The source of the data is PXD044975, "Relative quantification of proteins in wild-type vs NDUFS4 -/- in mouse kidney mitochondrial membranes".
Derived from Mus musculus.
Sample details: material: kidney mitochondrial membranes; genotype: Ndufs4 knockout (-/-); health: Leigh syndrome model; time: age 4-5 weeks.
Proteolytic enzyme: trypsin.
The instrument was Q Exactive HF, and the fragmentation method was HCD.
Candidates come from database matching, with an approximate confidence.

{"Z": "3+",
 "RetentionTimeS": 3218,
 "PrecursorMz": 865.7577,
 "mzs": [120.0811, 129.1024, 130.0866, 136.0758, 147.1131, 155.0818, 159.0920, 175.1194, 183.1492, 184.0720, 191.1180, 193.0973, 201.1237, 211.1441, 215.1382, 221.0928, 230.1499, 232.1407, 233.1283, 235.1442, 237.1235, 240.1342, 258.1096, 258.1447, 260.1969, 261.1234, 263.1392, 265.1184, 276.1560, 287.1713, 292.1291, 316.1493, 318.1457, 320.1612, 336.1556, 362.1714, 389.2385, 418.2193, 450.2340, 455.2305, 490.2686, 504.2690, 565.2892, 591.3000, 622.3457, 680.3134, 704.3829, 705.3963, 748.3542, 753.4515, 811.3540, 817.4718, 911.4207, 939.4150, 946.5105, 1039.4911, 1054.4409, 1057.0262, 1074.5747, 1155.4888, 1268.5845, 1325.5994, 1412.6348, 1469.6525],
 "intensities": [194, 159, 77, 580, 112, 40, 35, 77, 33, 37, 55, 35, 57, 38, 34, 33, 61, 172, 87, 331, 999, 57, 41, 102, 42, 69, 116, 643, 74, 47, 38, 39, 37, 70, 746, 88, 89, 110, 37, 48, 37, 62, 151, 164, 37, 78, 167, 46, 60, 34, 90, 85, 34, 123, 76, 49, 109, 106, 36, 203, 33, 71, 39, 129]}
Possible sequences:
1. TYAFPYTKEEYQQEILSDIEK, 99%
PTMs: none; Monoisotopic mass: 2594.2428 Da; Intensity explained: 66%; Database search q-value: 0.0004; Precursor neutral mass: 2594.251 Da
Peak assignments: 147.1131 y1, 276.1560 y2, 389.2385 y3, 504.2690 y4, 591.3000 y5, 704.3829 y6, 817.4718 y7, 946.5105 y8, 1074.5747 y9, 1057.0262 y17++, 265.1184 b2, 336.1556 b3, 129.1024 y1-H2O, 130.0866 y1-NH3, 258.1447 y2-H2O, 318.1457 b3-H2O, 237.1235 a2, 201.1237 internal LS, 230.1499 internal TK, 233.1283 internal PY-CO, 258.1096 internal QE, 261.1234 internal PY, 292.1291 internal YQ, 316.1493 internal LSD, 362.1714 internal PYT, 490.2686 internal PYTK, 748.3542 internal PYTKEE, 120.0811 immonium F, 136.0758 immonium Y